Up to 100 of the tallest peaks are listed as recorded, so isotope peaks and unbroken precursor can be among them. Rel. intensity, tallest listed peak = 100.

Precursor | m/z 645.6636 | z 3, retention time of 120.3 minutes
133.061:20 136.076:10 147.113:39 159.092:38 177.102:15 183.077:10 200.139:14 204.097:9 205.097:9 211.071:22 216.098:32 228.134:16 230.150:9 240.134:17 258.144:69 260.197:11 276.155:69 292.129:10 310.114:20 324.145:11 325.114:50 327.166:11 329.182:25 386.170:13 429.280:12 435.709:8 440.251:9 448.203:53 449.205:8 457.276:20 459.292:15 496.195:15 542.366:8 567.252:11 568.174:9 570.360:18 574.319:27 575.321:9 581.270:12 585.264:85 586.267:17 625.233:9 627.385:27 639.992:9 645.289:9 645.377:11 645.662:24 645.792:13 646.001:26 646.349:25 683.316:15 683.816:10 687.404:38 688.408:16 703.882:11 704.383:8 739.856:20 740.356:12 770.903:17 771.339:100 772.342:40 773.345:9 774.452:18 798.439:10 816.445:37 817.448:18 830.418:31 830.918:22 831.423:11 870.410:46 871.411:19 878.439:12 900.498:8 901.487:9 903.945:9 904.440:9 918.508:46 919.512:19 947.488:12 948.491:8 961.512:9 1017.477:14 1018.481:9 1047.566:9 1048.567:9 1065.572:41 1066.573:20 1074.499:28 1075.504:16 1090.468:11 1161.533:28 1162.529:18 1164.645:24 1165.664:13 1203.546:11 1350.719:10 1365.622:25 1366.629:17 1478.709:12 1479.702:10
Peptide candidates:
#1 KTNILGFSGFVWHGDEK, 99%
Mods: none; Matched intensity: 74%; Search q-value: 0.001; Observed mass: 1933.969 Da
Ion assignments:
y1	147.11
imm(W)	159.09
GF-CO internal	177.10
NI-CO internal	200.14
GF internal	205.10
TN internal	216.10
NI internal	228.13
b2	230.15
y2-H2O	258.14
y2	276.16
GFS internal	292.13
HGD internal	310.11
WH internal	324.15
b3-NH3	327.17
TNI internal	329.18
y6(2+)	386.17
a4	429.28
y7(2+)	435.71
b4-NH3	440.25
y4	448.20
y4 M+1	449.21
b4	457.28
WHGD internal	496.20
a5	542.37
y5-H2O	567.25
b5	570.36
y10(2+)	581.27
y5	585.26
y5 M+1	586.27
b6	627.39
prec-NH3(3+)	639.99
prec(3+)	645.66
prec(3+) M+1	646.00
y12(2+)	683.32
y12(2+) M+1	683.82
y13(2+)	739.86
y13(2+) M+1	740.36
y6	771.34
y6 M+1	772.34
y6 M+2	773.35
b7	774.45
b15(2+)	830.42
b15(2+) M+1	830.92
b15(2+) M+2	831.42
y7	870.41
y7 M+1	871.41
b9-H2O	900.50
y16(2+)	903.95
y16(2+) M+1	904.44
b9	918.51
b9 M+1	919.51
y8	1017.48
y8 M+1	1018.48
b10-H2O	1047.57
b10-H2O M+1	1048.57
b10	1065.57
b10 M+1	1066.57
y9	1074.50
y9 M+1	1075.50
y10	1161.53
y10 M+1	1162.53
b11	1164.65
b12	1350.72
y12	1365.62
y12 M+1	1366.63
y13	1478.71
y13 M+1	1479.70

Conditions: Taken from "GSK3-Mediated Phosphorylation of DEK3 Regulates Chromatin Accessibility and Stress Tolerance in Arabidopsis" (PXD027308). Biological source: Arabidopsis thaliana. Sample details: material: seedling nuclei; time: 10 days old; genotype: DEK3-GFP wild type; treatment: GFP immunoprecipitation; extract: anti-GFP pull-down of cross-linked nuclear extract. Digestion enzyme: trypsin. MS2 spectra: HCD, acquired on Q Exactive.